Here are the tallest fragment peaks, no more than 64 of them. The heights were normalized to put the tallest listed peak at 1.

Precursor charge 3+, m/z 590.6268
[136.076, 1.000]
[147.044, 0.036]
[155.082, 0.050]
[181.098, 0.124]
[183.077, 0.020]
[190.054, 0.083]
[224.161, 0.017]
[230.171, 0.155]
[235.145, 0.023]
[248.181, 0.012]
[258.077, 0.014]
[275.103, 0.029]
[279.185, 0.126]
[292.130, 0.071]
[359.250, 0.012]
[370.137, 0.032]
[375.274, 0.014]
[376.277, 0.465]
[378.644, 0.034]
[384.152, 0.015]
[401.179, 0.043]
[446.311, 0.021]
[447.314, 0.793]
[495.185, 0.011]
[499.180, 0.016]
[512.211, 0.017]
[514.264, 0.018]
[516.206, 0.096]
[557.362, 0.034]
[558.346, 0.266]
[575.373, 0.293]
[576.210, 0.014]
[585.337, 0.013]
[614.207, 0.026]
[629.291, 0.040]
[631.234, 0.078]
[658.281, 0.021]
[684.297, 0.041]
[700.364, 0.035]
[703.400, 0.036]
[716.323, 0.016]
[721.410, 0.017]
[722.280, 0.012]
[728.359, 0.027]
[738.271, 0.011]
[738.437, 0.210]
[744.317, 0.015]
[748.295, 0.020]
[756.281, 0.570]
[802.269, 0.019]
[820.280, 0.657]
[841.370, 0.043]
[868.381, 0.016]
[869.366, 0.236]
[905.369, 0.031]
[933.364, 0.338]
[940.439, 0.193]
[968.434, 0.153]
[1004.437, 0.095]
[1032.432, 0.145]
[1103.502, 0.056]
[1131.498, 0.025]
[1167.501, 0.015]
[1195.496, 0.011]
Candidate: [+42.0106]-M[+15.9949]DDREDLVYQAK[+229.1629]
Posterior probability: 0.99
Modified residues: acetylation on the N-terminus, oxidation on M1 and a TMT 6/10/11-plex tag on K12
Elemental formula: C72[13C]4H121N18[15N]O27S
Mass error: +4.6 ppm
Matched intensity: 82%
Bonds covered: 8 of 11
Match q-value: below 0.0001
Protein: 14-3-3 protein epsilon (Ywhae, P62259)
Position in protein: 1-12
Measured neutral mass: 1768.859 Da
Order not shown by the fragments: D2-R4, E5-D6
Peak identities:
- imm(Y), 136.076
- b1, 190.054
- y2++, 224.161
- intact tag, 230.171
- internal-YQ, 292.130
- y1-NH3, 359.250
- y1, 376.277
- internal-DRE, 401.179
- y2, 447.314
- b4-CH4SO, 512.211
- internal-REDL, 514.264
- internal-DDRE, 516.206
- y3-H2O, 557.362
- y3-NH3, 558.346
- y3, 575.373
- b4, 576.210
- y4-NH3, 721.410
- y4, 738.437
- b6-CH4SO, 756.281
- b6-H2O, 802.269
- b6, 820.280
- b7-CH4SO, 869.366
- a7, 905.369
- b7, 933.364
- b8-CH4SO, 968.434
- a8, 1004.437
- b8, 1032.432
- b9-CH4SO, 1131.498
- a9, 1167.501
- b9, 1195.496

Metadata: Organism of origin: Mus musculus. Experimental condition: material: spinal cord, Triton X-100 insoluble fraction; extract: 0.5% Triton X-100 insoluble fraction. Digestion was done with trypsin. Note that the instrument was Orbitrap Fusion Lumos.